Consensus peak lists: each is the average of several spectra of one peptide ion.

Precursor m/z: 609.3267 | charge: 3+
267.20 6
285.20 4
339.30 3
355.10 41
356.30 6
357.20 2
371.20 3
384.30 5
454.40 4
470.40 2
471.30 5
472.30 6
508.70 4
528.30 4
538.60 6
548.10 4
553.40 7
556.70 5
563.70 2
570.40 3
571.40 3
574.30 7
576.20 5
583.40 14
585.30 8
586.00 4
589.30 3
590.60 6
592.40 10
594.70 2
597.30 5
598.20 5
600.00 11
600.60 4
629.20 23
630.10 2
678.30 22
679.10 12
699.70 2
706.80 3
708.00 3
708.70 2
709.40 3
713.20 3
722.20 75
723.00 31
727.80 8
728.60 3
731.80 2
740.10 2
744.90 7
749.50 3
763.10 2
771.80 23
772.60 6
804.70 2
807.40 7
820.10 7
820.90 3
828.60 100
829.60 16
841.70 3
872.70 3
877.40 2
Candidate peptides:
#1 GLNVSVSDILQHSSIEK, probability 99%
Share of listed intensity explained: 43%
Cleavages seen: 4 of 16
Peaks accounted for: y11 2+ at 629.20, y12 2+ at 678.30, y13 2+ at 722.20, y14 2+ at 771.80, b3 at 285.20, b4 at 384.30, b6 at 570.40, y15 2+ or y7 at 828.60

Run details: The analysed material came from Schizosaccharomyces pombe. The spectra were recorded with CID fragmentation. Expect fragment mass errors of up to 0.5 m/z.